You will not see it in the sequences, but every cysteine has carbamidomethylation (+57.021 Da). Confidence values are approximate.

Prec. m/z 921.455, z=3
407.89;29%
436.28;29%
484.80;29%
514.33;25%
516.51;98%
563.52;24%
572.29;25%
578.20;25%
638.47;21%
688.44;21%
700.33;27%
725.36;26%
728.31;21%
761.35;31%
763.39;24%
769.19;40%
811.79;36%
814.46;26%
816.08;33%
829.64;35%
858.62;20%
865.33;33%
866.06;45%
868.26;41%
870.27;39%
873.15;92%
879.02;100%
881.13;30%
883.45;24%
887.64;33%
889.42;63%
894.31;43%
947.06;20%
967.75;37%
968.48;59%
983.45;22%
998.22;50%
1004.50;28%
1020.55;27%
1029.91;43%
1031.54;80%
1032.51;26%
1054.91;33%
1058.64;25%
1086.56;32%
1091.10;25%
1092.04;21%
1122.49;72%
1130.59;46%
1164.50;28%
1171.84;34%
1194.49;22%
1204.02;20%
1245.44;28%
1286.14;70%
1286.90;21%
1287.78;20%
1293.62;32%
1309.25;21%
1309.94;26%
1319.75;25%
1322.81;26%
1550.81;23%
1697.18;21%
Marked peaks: 578.20: y4, 1031.54: y9, 516.51: y9++, 1194.49: y10 +Y, 829.64: y15++, 873.15: y16++ +S, 1029.91: y19++ +TVL, 1086.56: y20++ +N, 1122.49: y21++ +A, 1204.02: y22++ +Y, 879.02: y24+++ +DL, 763.39: y13-H2O++, 1020.55: y19-H2O++, 688.44: b6-NH3, 1550.81: b15-H2O, 1032.51: y9 iso1
Proposed sequence: KDLYANTVLSGGTTM[+15.9949]YPGIADRM[+15.9949]QK, 45%; else KDLYANTVLSGGTTM[+15.9949]YPGLADRM[+15.9949]QK, 45%

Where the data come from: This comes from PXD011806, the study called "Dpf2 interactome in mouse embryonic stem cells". Species: Mus musculus. Sample details: strain: E14; material: embryonic stem cells; extract: formaldehyde cross-linked FLAG affinity purification eluate, all gel bands. The digest was prepared with trypsin. Instrument = LTQ Orbitrap Velos; fragmentation = CID. Low-resolution MS/MS; allow 0.5 m/z on fragment masses.